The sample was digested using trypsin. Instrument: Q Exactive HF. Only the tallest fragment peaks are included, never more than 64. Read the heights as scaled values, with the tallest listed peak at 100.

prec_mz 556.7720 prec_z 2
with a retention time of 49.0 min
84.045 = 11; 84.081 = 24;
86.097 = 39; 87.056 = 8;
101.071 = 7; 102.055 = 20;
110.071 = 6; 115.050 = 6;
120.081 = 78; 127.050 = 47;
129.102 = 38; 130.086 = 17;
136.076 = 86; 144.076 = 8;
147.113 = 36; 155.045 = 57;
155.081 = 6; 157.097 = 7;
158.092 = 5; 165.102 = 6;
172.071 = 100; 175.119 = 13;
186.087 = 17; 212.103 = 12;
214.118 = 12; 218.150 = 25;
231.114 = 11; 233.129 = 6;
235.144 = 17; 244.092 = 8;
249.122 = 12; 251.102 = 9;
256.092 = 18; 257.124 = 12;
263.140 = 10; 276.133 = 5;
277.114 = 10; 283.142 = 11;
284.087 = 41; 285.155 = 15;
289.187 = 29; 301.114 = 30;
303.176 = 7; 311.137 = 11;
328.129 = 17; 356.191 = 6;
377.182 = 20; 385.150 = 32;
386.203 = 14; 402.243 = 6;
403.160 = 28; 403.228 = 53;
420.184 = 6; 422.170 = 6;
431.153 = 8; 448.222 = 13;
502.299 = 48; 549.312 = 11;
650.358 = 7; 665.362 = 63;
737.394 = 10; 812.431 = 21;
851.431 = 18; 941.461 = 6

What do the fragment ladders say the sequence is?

The precursor ion at m/z 556.7720 carries charge 2+, so its neutral mass is 1111.529 Da.

For the y series, read from the C-terminus and start from water plus a proton (19.018):
y1 147.113: +128.095 = K
y2 218.150: +71.037 = A
y3 289.187: +71.037 = A
y4 403.228: +114.041 = N
y5 502.299: +99.071 = V
y6 665.362: +163.063 = Y
y7 812.431: +147.069 = F
What is left from the last y ion to MH+: 300.11 = a mass that would fit H + Y, or N + W

Series: b; read from: N-terminus; start: a proton (1.007):
b2 172.071: +171.064 = a mass that would fit G + N
b3 301.114: +129.043 = E

Sequence with mass gaps: [171.064]EFYVNAAK.

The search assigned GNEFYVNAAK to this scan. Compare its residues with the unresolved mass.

Gap 171.064 -> GN (171.064)
Peptide mass: 1111.530 Da (calculated).

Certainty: 99%
Annotation: 84.045 = imm(E-18) | 84.081 = imm(K-17) | 87.056 = imm(N) | 102.055 = imm(E) | 120.081 = imm(F) | 129.102 = y1-18 | 130.086 = y1-17 | 136.076 = imm(Y) | 144.076 = a2 | 147.113 = y1 | 155.045 = b2-17 | 158.092 = internal-NA-28 | 172.071 = b2 | 186.087 = internal-NA | 214.118 = internal-VN | 218.150 = y2 | 235.144 = internal-YV-28 | 244.092 = internal-NE | 249.122 = internal-EF-28 | 257.124 = internal-NAA | 263.140 = internal-YV | 277.114 = internal-EF | 283.142 = internal-FY-28 | 284.087 = b3-17 | 285.155 = internal-VNA | 289.187 = y3 | 301.114 = b3 | 311.137 = internal-FY | 356.191 = internal-VNAA | 377.182 = internal-YVN | 386.203 = y4-17 | 403.228 = y4 | 431.153 = b4-17 | 448.222 = internal-YVNA | 502.299 = y5 | 665.362 = y6 | 812.431 = y7